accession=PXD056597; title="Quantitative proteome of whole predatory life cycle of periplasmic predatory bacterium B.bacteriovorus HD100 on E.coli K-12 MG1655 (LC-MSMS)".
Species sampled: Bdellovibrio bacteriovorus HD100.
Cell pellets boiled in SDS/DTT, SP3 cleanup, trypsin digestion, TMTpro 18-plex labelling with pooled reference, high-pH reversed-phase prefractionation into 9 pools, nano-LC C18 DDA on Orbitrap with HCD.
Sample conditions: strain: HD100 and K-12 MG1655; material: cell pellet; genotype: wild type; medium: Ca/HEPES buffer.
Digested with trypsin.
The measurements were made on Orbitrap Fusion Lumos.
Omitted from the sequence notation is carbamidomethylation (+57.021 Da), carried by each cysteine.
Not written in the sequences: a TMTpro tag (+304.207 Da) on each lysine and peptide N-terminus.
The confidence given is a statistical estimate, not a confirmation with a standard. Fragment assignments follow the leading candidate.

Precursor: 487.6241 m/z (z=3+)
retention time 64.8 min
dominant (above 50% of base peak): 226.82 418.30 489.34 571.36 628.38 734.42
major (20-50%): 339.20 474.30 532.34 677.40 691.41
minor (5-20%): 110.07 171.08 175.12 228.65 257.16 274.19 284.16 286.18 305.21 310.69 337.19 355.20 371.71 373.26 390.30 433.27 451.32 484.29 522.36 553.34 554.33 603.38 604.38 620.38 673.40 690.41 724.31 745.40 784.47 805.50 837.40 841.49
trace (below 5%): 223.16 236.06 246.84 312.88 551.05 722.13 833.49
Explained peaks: {"y1 +R": 175.12, "y2 +V": 274.19, "y3 +V": 373.26, "y4 +T": 474.30, "y5 +P": 571.36, "y5^2": 286.18, "y6 +G": 628.38, "y8 +GV": 784.47, "y9 +G": 841.49, "b1 +I": 418.30, "b2 +A": 489.34, "b3 +M": 620.38, "b4 +G": 677.40, "b5 +G": 734.42, "b6 +V": 833.49, "y2-NH3": 257.16, "y4-H2O^2": 228.65, "y5-H2O": 553.34, "y5-NH3": 554.33, "a1": 390.30, "a6": 805.50, "internal VGPT": 355.20, "intact tag": 305.21}
Top hit: IAMGGVGPTVVR (99%)
Formula: C58[13C]7H114N16[15N]2O17S
Precursor error: -0.1 ppm
Matched intensity: 66%
Bonds covered: 11 of 11
Protein: Xanthine dehydrogenase (xdhA, Q6MJY3)
Protein's organism: Bdellovibrio bacteriovorus